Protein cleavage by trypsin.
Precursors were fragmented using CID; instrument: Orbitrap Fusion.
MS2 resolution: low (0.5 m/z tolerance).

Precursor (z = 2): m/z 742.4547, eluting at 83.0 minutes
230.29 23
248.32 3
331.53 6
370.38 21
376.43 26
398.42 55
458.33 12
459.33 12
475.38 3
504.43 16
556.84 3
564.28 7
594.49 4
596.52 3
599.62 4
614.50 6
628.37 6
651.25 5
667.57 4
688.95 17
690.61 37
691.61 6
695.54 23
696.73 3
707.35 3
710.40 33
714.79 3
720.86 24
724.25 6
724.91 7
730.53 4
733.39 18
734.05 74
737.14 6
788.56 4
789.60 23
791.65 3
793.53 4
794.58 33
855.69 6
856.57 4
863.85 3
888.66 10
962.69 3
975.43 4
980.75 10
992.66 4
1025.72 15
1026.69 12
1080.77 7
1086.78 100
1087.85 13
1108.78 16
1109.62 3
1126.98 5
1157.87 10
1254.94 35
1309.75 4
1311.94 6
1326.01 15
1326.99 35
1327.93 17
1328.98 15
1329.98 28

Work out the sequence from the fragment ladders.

Taking the precursor at m/z 742.4547 with its charge of 2+, we get a neutral mass of 1482.895 Da.

y ions in order from the C-terminus, measured from water plus a proton (19.018):
y1 376.43: +357.41 = K(+229.16)
y2 504.43: +128.00 = Q
y3 690.61: +186.18 = W
y4 789.60: +98.99 = V
y5 888.66: +99.06 = V
y7 1086.78: +198.12 = possibly P + T, or V + V
y8 1157.87: +71.09 = A
Delta mass, final y ion to intact peptide (MH+): 326.03 = P with the terminal +229.16

From the N-terminus, the b series, with one proton (1.007) as its origin:
b2 398.42: +397.41 = possibly A + P, after taking off the terminal +229.16
b4 596.52: +198.10 = possibly P + T, or V + V
b5 695.54: +99.02 = V
b6 794.58: +99.04 = V
b7 980.75: +186.17 = W
b8 1108.78: +128.03 = Q
From: last b ion; to: whole peptide (MH+ - H2O); difference: 357.11 = K(+229.16)

So far the sequence reads (+229.16)-PA<gap 198.10>VVWQK(+229.16), with masses in place of the unread parts.

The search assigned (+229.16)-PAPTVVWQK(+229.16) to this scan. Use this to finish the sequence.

PT accounts for the 198.10 gap (calc. 198.100).
The whole peptide comes to 1482.896 Da, against 1482.895 measured.

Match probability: 99%
What each peak is: 370.38 is a2; 376.43 is y1; 398.42 is b2; 504.43 is y2; 596.52 is b4; 667.57 is a5; 690.61 is y3; 691.61 is y3 isotope; 695.54 is b5; 696.73 is b5 isotope; 733.39 is p-18^2; 789.60 is y4; 794.58 is b6; 888.66 is y5; 962.69 is b7-18; 980.75 is b7; 1080.77 is a8; 1086.78 is y7; 1087.85 is y7 isotope; 1108.78 is b8; 1109.62 is b8 isotope; 1157.87 is y8